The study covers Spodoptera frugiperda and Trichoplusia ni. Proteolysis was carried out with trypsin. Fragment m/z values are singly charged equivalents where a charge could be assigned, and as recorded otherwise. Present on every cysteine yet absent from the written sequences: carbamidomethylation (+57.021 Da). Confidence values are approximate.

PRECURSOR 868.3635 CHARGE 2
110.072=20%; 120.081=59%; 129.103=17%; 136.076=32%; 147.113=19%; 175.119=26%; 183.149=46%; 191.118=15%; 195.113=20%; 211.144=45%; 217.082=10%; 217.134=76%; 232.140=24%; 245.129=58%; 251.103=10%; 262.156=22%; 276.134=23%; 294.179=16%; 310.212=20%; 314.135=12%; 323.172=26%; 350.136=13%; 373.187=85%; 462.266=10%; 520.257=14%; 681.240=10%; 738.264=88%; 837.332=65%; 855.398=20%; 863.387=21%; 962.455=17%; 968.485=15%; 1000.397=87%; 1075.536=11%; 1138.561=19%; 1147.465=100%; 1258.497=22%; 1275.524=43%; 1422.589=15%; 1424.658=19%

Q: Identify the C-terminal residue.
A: That is arginine (R).

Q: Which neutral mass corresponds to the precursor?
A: By the relation M = (m/z − 1.00728) × 2, M is 1734.712 Da.

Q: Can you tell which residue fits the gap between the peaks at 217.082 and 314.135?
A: Here the gap is 97.053, a match for proline (P) with its residue mass of 97.053.

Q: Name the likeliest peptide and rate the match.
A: TDPFQFYVGCCEGR
Assignment confidence: confident
Also possible: none

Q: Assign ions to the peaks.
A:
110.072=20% ?; 120.081=59% immonium F; 129.103=17% ?; 136.076=32% immonium Y; 147.113=19% ?; 175.119=26% y1; 183.149=46% ?; 191.118=15% ?; 195.113=20% ?; 211.144=45% ?; 217.082=10% b2; 217.134=76% internal PF-CO; 232.140=24% y2; 245.129=58% internal PF; 251.103=10% ?; 262.156=22% ?; 276.134=23% internal FQ; 294.179=16% ?; 310.212=20% ?; 314.135=12% b3; 323.172=26% ?; 350.136=13% ?; 373.187=85% internal PFQ; 462.266=10% ?; 520.257=14% internal PFQF; 681.240=10% y5; 738.264=88% y6; 837.332=65% y7; 855.398=20% ?; 863.387=21% ?; 962.455=17% ?; 968.485=15% ?; 1000.397=87% y8; 1075.536=11% ?; 1138.561=19% ?; 1147.465=100% y9; 1258.497=22% y10-NH3; 1275.524=43% y10; 1422.589=15% y11; 1424.658=19% ?